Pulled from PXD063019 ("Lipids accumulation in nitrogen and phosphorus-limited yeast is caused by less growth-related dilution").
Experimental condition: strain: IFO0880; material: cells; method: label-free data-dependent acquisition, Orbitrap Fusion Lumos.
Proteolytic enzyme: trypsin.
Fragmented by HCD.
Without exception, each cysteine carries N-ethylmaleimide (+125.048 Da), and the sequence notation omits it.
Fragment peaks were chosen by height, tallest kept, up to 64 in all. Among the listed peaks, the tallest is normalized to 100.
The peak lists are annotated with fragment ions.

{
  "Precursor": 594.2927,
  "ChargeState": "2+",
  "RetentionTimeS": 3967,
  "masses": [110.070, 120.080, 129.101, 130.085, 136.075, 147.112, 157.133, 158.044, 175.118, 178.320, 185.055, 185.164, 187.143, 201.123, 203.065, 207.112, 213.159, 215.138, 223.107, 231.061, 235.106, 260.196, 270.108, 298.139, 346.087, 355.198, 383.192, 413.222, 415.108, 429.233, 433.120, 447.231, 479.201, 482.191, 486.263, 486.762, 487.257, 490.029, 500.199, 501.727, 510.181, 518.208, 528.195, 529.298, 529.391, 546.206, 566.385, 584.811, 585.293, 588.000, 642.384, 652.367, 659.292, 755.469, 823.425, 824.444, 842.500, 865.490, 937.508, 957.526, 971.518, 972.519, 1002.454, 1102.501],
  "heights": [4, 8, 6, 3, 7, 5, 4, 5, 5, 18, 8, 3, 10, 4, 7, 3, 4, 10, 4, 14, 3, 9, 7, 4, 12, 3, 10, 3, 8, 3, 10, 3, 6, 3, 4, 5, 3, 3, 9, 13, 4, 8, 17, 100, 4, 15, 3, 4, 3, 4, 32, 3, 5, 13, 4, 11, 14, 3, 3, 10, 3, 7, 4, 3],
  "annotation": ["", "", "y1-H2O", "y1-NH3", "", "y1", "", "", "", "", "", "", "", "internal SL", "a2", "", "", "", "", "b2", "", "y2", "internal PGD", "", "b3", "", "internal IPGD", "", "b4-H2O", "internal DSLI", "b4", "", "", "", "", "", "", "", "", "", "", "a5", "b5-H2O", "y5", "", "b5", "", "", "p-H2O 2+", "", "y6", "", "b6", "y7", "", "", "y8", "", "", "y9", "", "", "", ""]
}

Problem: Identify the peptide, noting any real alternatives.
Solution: {"N(deam)DDSLIPGDLK": "99%"}